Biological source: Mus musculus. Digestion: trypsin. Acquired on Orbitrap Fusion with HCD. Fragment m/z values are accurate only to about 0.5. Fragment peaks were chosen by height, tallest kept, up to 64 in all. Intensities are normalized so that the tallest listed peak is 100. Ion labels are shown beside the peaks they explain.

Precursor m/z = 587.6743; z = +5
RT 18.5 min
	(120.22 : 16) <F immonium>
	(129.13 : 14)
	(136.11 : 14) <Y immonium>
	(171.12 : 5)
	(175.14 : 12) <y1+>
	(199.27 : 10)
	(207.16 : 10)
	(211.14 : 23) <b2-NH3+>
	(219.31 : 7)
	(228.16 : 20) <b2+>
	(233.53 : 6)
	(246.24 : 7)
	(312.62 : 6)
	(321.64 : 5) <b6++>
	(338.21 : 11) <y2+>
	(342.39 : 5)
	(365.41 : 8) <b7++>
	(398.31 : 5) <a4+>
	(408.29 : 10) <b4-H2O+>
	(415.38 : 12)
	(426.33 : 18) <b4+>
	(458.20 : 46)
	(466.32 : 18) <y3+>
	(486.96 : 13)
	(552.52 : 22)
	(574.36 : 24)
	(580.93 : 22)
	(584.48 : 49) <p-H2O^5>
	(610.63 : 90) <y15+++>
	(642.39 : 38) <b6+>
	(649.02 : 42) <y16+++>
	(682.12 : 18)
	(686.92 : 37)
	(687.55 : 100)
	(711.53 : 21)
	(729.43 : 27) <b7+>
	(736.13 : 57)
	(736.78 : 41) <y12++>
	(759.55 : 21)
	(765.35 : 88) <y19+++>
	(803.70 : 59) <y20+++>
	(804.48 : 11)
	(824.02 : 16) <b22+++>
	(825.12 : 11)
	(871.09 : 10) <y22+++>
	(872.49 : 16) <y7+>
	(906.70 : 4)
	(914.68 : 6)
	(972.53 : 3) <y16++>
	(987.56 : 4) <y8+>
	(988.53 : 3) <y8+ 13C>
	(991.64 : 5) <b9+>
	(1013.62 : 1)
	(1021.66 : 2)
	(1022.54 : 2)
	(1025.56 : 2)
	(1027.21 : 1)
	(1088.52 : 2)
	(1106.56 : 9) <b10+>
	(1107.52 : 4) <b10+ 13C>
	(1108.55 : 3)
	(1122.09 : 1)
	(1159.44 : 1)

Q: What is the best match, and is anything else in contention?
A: ARPTTDSFDDYPPRRGDDSFGDKYR
Chance of being right: 99%
Other candidates: nothing close